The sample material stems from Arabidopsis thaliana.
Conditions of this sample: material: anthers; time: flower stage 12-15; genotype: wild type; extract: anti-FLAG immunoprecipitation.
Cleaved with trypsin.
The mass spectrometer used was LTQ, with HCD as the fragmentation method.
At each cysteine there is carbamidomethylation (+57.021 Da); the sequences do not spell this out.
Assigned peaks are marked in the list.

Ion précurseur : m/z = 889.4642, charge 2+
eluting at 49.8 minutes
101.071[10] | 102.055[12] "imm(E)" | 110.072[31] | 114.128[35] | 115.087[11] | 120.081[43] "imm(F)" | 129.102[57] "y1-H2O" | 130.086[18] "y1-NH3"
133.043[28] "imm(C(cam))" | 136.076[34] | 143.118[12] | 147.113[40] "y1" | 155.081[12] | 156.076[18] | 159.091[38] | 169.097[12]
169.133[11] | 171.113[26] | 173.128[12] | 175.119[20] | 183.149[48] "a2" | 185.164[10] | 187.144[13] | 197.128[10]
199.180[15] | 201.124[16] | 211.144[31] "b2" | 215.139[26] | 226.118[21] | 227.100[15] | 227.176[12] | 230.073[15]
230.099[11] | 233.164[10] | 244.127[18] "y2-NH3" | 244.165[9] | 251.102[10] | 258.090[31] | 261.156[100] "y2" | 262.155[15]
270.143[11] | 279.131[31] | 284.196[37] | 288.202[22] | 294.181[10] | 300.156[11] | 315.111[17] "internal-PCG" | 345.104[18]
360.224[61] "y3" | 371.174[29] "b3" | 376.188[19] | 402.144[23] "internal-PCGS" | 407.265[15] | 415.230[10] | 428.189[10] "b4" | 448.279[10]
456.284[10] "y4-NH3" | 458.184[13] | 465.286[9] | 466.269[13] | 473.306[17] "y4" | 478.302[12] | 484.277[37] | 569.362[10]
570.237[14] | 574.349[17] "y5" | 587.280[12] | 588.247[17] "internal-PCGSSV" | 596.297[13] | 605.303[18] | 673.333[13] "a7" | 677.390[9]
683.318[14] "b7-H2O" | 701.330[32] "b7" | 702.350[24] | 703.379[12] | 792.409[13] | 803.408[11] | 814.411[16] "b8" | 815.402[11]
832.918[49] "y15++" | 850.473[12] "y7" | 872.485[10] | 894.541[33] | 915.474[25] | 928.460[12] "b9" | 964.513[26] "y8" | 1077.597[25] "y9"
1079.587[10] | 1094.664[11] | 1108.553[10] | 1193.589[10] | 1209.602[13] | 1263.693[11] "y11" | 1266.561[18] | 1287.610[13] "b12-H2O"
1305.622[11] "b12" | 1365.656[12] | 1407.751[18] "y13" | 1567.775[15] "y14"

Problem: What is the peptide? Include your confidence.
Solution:
- LPCGSSVINFETIVNK - 0.99